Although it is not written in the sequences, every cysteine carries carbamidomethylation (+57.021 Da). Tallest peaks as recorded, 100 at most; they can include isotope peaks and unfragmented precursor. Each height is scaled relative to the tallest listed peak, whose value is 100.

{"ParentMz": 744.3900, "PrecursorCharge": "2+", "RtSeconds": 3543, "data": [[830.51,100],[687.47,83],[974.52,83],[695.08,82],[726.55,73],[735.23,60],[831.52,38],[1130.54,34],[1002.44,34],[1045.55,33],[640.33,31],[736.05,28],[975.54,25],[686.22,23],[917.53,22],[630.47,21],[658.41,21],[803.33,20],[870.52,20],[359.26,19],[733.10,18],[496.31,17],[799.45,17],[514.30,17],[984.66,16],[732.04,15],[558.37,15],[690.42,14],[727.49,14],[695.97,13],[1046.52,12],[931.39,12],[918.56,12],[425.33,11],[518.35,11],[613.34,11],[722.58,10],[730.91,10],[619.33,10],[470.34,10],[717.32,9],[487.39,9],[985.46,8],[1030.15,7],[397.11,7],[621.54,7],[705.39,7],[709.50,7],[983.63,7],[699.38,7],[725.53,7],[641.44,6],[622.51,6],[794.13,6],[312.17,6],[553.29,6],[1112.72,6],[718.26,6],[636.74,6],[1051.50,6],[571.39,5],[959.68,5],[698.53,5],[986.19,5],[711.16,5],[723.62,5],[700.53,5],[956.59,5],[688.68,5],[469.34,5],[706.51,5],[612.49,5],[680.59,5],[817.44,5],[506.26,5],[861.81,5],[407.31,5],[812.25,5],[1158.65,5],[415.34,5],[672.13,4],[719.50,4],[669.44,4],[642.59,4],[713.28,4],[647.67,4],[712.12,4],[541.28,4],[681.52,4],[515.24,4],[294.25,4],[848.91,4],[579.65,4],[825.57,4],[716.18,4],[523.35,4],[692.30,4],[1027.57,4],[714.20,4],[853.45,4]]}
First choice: EVTLAGSPGSSEVVR
Confidence: confident, 99%
Close rivals: none
Modified residues: none
Molecular formula: C62H106N18O24
Monoisotopic mass: 1486.7627 Da
Intensity explained: 37%
Bond coverage: 5 of 14
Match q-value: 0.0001
Measured neutral mass: 1486.765 Da
Fragment annotation: 830.51 is y8; 917.53 is y9; 974.52 is y10; 1045.55 is y11; 1158.65 is y12; 514.30 is b5; 658.41 is b7; 956.59 is y10-H2O; 1027.57 is y11-H2O; 312.17 is b3-H2O; 425.33 is b4-H2O; 496.31 is b5-H2O; 553.29 is b6-H2O; 640.33 is b7-H2O; 415.34 is a4; 735.23 is p-H2O^2; 515.24 is b5 M+1; 641.44 is b7-H2O M+1; 831.52 is y8 M+1; 918.56 is y9 M+1; 975.54 is y10 M+1; 1046.52 is y11 M+1

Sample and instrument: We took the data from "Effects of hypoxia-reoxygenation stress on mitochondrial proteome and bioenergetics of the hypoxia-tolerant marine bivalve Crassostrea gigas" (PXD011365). Organism of origin: Magallana gigas. Experimental condition: material: gill mitochondria; extract: phosphoprotein-enriched mitochondrial proteins. The enzyme used for digestion was trypsin. Fragmentation by CID. MS2 resolution: low (0.5 m/z tolerance).